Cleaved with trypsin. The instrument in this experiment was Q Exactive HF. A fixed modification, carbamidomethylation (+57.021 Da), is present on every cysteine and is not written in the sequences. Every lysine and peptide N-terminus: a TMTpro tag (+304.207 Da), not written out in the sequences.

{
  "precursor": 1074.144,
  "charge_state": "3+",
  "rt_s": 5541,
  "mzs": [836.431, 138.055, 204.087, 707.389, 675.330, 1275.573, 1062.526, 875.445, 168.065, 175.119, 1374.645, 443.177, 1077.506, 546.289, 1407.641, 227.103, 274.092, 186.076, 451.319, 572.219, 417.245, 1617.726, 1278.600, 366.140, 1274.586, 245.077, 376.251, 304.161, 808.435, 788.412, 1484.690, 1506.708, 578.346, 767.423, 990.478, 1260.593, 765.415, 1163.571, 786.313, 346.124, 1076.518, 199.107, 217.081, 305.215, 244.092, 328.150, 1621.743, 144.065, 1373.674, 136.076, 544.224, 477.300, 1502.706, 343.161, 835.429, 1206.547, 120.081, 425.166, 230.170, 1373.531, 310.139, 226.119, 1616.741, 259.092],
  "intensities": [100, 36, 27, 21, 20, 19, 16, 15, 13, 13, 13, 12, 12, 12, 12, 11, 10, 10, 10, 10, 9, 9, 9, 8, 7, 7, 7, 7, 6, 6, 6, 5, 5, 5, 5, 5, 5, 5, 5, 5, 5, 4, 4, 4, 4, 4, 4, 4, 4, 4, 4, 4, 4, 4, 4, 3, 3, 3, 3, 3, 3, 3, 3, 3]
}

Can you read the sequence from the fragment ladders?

Precursor record: m/z 1074.144 | charge 3+ | neutral mass 3219.410 Da.

y ladder, read from the C-terminal end, beginning with water plus a proton (19.018):
y1 175.119: +156.101 = R
y2 304.161: +129.042 = E
y3 417.245: +113.084 = L/I
y4 546.289: +129.044 = E
y5 675.330: +129.041 = E
y6 788.412: +113.082 = L/I
y7 875.445: +87.033 = S
y9 1076.518: +201.073 = a gap consistent with N + S
From: last y ion; to: whole peptide (MH+); difference: 2143.90 = a gap, left open

The b ions, taken from the N-terminus, build up from a proton (1.007):
b1 376.251: +375.244 = A with the terminal +304.21
b2 477.300: +101.049 = T
b3 578.346: +101.046 = T
b4 707.389: +129.043 = E
b5 836.431: +129.042 = E
b7 1062.526: +226.095 = a gap consistent with E + P
b8 1163.571: +101.045 = T
b9 1278.600: +115.029 = D
b10 1407.641: +129.041 = E
b11 1506.708: +99.067 = V
b12 1621.743: +115.035 = D

Given the precursor mass, the b ion at 1621.743 and the y ion at 1076.518 break bonds that are 523.16 apart: a gap, left open

Together the steps give ATTEE[226.095 Da]TDEVD[523.16 Da][201.073 Da]SLEELER, with each open stretch written as its mass. Mass does not tell L from I, so L stands for either.

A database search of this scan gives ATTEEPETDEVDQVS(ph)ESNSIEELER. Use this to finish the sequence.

Gap 226.095 -> PE (226.095)
Gap 523.16 -> QVS(ph)E (523.168)
Gap 201.073 -> SN (201.075)
Its calculated mass is 3219.415 Da, and the precursor gives 3219.410.

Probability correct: 90%
Other possibilities: ATTEEPETDEVDQVSES(ph)NSIEELER (5%)
Ions assigned under the best match: 175.119 [y1], 199.107 [int. EP-CO], 217.081 [int. TD], 227.103 [int. EP], 244.092 [int. DQ], 245.077 [int. DE], 259.092 [int. EE], 304.161 [y2], 305.215 [whole tag], 310.139 [int. PET-H2O], 328.150 [int. PET], 343.161 [int. VDQ], 346.124 [int. ETD], 376.251 [b1], 417.245 [y3], 443.177 [int. PETD], 477.300 [b2], 546.289 [y4], 572.219 [int. PETDE], 578.346 [b3], 675.330 [y5], 707.389 [b4], 788.412 [y6], 808.435 [a5], 836.431 [b5], 875.445 [y7], 1062.526 [b7], 1076.518 [y9], 1163.571 [b8], 1260.593 [b9-H2O], 1274.586 [y11-H3PO4], 1278.600 [b9], 1407.641 [b10], 1506.708 [b11], 1616.741 [y14-H3PO4], 1621.743 [b12]